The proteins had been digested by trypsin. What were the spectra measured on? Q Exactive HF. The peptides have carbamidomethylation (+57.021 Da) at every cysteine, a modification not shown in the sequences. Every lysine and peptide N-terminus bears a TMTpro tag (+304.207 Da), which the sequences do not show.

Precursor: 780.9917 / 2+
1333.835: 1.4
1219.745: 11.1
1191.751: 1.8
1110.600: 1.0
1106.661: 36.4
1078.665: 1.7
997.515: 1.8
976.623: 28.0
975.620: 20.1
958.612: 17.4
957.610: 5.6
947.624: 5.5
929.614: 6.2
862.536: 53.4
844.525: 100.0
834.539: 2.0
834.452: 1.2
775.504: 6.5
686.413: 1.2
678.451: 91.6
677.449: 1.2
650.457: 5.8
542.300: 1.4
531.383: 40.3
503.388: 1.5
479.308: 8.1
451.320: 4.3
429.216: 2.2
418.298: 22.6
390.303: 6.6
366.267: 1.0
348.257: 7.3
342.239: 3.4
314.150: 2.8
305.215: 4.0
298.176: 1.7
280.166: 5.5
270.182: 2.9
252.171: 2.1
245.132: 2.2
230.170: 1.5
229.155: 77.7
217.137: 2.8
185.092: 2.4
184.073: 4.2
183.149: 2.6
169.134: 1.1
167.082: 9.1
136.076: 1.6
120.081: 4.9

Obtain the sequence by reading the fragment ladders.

A neutral mass of 1559.969 Da follows from the precursor at m/z 780.9917 with charge 2+.

b ions in order from the N-terminus, measured from a proton (1.007):
b1 418.298: +417.291 = L/I with the terminal +304.21
b2 531.383: +113.085 = L/I
b3 678.451: +147.068 = F
b4 775.504: +97.053 = P
b5 862.536: +87.032 = S
b6 975.620: +113.084 = L/I
b7 1106.661: +131.041 = M
b8 1219.745: +113.084 = L/I
From the last b ion up to MH+ less water: 323.22 = a stretch that the mass alone does not identify

Reading, N- to C-terminus: LLFPSLML{323.22} (unresolved stretches are given as masses). L is written for L/I.

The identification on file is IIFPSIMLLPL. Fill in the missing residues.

LPL accounts for the 323.22 gap (calc. 323.221).
Peptide mass: 1559.969 Da (calculated).

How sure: 99%
Annotation: 120.08 immonium F, 167.08 int. PS-H2O, 185.09 int. PS, 217.14 int. IM-CO, 229.16 y2, 245.13 int. IM, 280.17 int. PSI-H2O, 298.18 int. PSI, 305.22 whole tag, 342.24 y3, 390.30 a1, 418.30 b1, 429.22 int. PSIM, 503.39 a2, 531.38 b2, 542.30 int. PSIML, 650.46 a3, 678.45 b3, 775.50 b4, 834.54 a5, 844.53 b5-H2O, 862.54 b5, 947.62 a6, 957.61 b6-H2O, 975.62 b6, 1078.67 a7, 1106.66 b7, 1191.75 a8, 1219.75 b8